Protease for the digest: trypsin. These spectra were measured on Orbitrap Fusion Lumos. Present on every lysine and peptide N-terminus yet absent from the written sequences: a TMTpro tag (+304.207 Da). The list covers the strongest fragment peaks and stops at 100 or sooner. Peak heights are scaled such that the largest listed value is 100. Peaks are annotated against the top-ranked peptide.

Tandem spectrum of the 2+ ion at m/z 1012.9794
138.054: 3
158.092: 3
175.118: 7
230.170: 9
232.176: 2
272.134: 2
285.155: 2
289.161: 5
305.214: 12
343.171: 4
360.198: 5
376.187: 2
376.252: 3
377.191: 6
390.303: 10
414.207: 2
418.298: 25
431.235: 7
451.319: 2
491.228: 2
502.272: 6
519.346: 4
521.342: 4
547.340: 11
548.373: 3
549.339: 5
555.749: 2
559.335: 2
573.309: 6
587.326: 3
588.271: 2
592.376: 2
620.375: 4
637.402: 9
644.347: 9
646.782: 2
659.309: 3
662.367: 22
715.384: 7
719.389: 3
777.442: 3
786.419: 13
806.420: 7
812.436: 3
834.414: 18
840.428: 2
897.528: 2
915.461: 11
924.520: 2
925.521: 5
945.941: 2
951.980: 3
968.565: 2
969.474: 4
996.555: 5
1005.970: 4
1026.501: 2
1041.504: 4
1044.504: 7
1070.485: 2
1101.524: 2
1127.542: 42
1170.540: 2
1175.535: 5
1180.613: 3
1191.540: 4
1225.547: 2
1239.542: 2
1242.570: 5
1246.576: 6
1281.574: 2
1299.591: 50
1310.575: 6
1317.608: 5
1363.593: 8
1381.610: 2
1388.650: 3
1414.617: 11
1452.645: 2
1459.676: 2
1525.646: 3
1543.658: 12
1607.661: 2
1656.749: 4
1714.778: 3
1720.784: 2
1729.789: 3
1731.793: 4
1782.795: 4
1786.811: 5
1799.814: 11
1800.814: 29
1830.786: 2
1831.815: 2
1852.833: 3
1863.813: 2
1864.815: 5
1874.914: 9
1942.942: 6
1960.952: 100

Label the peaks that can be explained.
158.092 is y1-NH3, 175.118 is y1, 272.134 is y3-NH3, 285.155 is internal AAAA, 289.161 is y3, 305.214 is intact tag, 343.171 is y4-NH3, 360.198 is y4, 390.303 is a1, 414.207 is y5-NH3, 418.298 is b1, 431.235 is y5, 502.272 is y6, 519.346 is a2, 547.340 is b2, 573.309 is y7, 644.347 is y8, 662.367 is b3, 715.384 is y9, 719.389 is b4, 786.419 is y10, 806.420 is a5, 834.414 is b5, 915.461 is y11, 1026.501 is y12-H2O, 1044.504 is y12, 1127.542 is y13-CH4SO, 1175.535 is b8-CH4SO, 1191.540 is y13, 1239.542 is b8, 1242.570 is y14-CH4SO, 1246.576 is b9-CH4SO, 1299.591 is y15-CH4SO, 1310.575 is b9, 1317.608 is b10-CH4SO, 1363.593 is y15, 1381.610 is b10, 1388.650 is b11-CH4SO, 1414.617 is y16-CH4SO, 1452.645 is b11, 1459.676 is b12-CH4SO, 1543.658 is y17-CH4SO, 1607.661 is y17

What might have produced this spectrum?
1. LEDGDM(ox)EEAAAAAAAGGR | 99%

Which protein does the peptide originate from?
FH1/FH2 domain-containing protein 1 (Fhod1, Q6P9Q4), residues 336 to 353.

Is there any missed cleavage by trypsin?
It has none.

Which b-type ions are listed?
b1, b2, b3, b4, b5, b8, b9, b10 and b11.